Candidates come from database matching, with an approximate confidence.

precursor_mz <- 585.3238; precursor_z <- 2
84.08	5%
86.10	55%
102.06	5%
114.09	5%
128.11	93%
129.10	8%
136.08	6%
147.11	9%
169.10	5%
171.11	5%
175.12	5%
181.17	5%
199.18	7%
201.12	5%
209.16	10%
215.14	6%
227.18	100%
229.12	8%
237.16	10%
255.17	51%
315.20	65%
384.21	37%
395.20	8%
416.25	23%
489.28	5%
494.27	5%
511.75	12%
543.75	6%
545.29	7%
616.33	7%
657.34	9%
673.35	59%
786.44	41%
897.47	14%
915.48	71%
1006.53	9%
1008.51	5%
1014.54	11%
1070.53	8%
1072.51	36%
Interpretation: [Acetyl]-LVELGAETPAK (0.85); something unlisted (0.15)
Formula: C52H88N12O18 | Mass error: -0.8 ppm | Intensity explained: 83% | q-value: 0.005 | Observed mass: 1168.633 Da | Order not shown by the fragments: P9-A10
Identified fragments: {"84.08": "immonium K-NH3", "86.10": "immonium L/I", "102.06": "immonium E", "128.11": "a1", "129.10": "y1-H2O", "147.11": "y1", "169.10": "internal-PA", "171.11": "internal-LG", "201.12": "y2-NH3", "227.18": "a2", "229.12": "internal-VE", "237.16": "b2-H2O", "255.17": "b2", "315.20": "y3", "384.21": "b3", "416.25": "y4", "545.29": "y5", "616.33": "y6", "673.35": "y7", "786.44": "y8", "897.47": "y9-H2O", "915.48": "y9", "1014.54": "y10"}

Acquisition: The sample was prepared from Nitrososphaera viennensis EN76. The sample: strain: EN76; material: membrane fraction; medium: freshwater medium with ammonium chloride and pyruvate; setting: continuous bioreactor culture; extract: n-dodecyl-beta-D-maltoside solubilised membrane proteins, gel bands. Peptides were generated by digestion with trypsin. Measurements were performed with Q Exactive HF as the instrument. The software merged each recognised isotope cluster into one peak at charge 1.